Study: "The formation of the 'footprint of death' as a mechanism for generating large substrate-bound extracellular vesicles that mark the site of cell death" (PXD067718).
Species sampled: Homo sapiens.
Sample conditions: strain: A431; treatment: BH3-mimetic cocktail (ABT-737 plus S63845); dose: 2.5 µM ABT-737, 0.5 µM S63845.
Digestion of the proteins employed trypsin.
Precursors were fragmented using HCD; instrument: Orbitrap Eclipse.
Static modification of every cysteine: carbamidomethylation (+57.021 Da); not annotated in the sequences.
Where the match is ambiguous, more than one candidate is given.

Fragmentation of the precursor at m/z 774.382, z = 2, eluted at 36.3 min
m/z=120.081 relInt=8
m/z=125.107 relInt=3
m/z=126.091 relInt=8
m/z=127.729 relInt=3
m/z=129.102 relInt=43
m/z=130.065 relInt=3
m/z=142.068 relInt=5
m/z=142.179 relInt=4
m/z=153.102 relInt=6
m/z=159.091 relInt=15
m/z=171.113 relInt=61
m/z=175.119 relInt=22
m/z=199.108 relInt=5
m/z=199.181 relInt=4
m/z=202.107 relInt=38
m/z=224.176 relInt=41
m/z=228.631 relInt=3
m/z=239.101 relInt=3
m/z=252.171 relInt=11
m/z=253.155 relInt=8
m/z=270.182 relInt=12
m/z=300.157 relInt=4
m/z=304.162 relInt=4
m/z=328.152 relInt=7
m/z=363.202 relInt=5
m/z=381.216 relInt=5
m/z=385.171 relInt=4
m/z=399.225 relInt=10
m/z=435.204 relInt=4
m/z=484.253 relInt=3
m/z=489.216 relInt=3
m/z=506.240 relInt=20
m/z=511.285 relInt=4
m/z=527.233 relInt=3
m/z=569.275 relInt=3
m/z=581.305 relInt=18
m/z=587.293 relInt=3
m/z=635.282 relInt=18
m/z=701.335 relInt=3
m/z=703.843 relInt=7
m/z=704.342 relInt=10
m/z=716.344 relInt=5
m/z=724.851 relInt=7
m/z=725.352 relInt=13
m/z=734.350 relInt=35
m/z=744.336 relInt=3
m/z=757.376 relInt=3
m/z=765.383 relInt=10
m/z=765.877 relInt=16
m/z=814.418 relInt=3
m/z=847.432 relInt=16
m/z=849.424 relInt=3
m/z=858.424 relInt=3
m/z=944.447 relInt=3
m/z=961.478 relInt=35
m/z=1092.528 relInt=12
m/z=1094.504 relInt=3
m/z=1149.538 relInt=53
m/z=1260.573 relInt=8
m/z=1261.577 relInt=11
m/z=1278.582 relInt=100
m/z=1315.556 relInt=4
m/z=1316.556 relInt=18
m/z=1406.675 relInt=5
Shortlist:
1) [Acetyl]-VKEGMNIVEAMER | high
PTMs: acetylation on the N-terminus
Backbone bonds with an ion: 12 of 12
Protein: Peptidyl-prolyl cis-trans isomerase A (PPIA, P62937)
Residues: 132-144
Observed mass: 1546.749 Da
Order taken from the database: none
Peak identities: 175.119 -> y1 | 252.171 -> b2-H2O | 253.155 -> b2-NH3 | 270.182 -> b2 | 300.157 -> int(VEA) | 304.162 -> y2 | 381.216 -> b3-H2O | 399.225 -> b3 | 435.204 -> y3 | 489.216 -> y4-NH3 | 506.240 -> y4 | 569.275 -> b5-H2O | 587.293 -> b5 | 635.282 -> y5 | 701.335 -> b6 | 703.843 -> y12++ | 704.342 -> y12++ 13C | 716.344 -> y6-H2O | 734.350 -> y6 | 765.383 -> precursor-H2O++ | 765.877 -> precursor-NH3++ | 814.418 -> b7 | 847.432 -> y7 | 944.447 -> y8-NH3 | 961.478 -> y8 | 1092.528 -> y9 | 1149.538 -> y10 | 1260.573 -> y11-H2O | 1261.577 -> y11-H2O 13C | 1278.582 -> y11 | 1406.675 -> y12